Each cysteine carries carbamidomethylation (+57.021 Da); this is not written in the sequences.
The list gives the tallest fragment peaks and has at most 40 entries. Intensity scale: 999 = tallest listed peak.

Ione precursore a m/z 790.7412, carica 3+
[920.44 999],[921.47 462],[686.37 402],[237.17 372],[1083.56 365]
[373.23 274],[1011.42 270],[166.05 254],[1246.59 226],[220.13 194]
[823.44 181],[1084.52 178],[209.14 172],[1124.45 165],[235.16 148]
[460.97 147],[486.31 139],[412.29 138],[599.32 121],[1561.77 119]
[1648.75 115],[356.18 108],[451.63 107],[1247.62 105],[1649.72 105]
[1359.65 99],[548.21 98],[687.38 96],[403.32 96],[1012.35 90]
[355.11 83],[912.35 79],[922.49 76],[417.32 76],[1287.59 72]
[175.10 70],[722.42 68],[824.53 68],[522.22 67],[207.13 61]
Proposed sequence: VHN(deam)GISLSSDLYYPHSIIPTR - 0.99
Modified residues: deamidation on N3 | Molecular formula: C107H164N28O33 | Calculated monoisotopic mass: 2369.2016 Da | Backbone bonds with an ion: 14 of 20 | Observed mass: 2369.202 Da | Order not fixed by the main ion series: V1-H2, N3-I5, S6-L7, S9-D10, P19-T20
Peaks accounted for:
y_1: 175.10
y_3: 373.23
y_4: 486.31
y_5: 599.32
y_6: 686.37
y_7: 823.44
y_7++: 412.29
y_8: 920.44
y_8++: 460.97
y_9: 1083.56
y_10: 1246.59
y_11: 1359.65
y_13: 1561.77
y_14: 1648.75
b_2: 237.17
b_5: 522.22
b_7: 722.42
b_10: 1011.42
b_11: 1124.45
b_12: 1287.59
y_3-H2O: 355.11
y_3-NH3: 356.18
a_2: 209.14
y_6 isotope: 687.38
y_7 isotope: 824.53
y_8 isotope: 921.47
b_10 isotope: 1012.35
y_9 isotope: 1084.52
y_10 isotope: 1247.62
y_14 isotope: 1649.72

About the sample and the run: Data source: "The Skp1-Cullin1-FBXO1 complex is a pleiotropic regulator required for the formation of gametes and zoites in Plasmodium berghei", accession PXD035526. Sample organism: Plasmodium berghei anka. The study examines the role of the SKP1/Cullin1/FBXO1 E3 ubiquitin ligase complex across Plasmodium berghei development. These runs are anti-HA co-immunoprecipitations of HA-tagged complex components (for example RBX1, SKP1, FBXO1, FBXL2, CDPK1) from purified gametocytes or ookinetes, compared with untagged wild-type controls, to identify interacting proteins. Sample conditions: strain: ANKA; extract: anti-HA co-immunoprecipitation. Expect fragment mass errors of up to 0.5 m/z.